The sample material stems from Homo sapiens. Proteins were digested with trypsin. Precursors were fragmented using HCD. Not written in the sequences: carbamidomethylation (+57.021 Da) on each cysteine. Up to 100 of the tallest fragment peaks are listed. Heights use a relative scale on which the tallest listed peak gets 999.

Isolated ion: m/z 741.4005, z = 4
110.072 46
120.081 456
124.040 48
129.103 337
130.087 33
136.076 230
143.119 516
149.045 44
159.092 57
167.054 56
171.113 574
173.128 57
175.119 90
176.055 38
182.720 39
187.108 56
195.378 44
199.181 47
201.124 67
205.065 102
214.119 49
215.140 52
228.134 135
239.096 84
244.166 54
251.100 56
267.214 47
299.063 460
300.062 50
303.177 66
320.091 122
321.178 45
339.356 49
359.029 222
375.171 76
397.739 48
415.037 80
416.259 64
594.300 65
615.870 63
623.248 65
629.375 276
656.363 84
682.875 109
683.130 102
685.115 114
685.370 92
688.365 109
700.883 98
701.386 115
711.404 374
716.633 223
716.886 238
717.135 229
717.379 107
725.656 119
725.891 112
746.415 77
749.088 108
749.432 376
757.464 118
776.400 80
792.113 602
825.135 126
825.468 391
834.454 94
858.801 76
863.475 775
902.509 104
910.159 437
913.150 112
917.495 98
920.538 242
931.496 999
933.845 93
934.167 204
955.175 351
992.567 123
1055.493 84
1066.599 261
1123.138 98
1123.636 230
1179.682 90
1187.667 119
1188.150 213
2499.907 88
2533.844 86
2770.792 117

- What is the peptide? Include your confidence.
  VAGM[Oxidation]DVELTVEERNLLSVAYKNVIGAR
How sure: very high, 99%

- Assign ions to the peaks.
  175.119 [y1] | 303.177 [y3] | 416.259 [y4] | 629.375 [y6] | 757.464 [y7] | 920.538 [y8] | 1066.599 [y19++] | 711.404 [y19+++] | 1123.138 [y20++] | 749.088 [y20+++] | 1187.667 [y21++] | 792.113 [y21+++] | 825.135 [y22+++] | 863.475 [y23+++] | 931.496 [y25+++] | 955.175 [y26+++] | 716.633 [y26++++] | 171.113 [b2] | 228.134 [b3] | 375.171 [b4] | 143.119 [a2] | 173.128 [TV-CO internal] | 187.108 [SV internal] | 201.124 [TV internal] | 205.065 [GM[Oxidation] internal] | 214.119 [NV internal] | 215.140 [LT internal] | 320.091 [GM[Oxidation]D internal] | 136.076 [imm. Y] | 716.886 [y26++++ 13C] | 717.135 [y26++++ 13C2] | 1123.636 [y20++ 13C]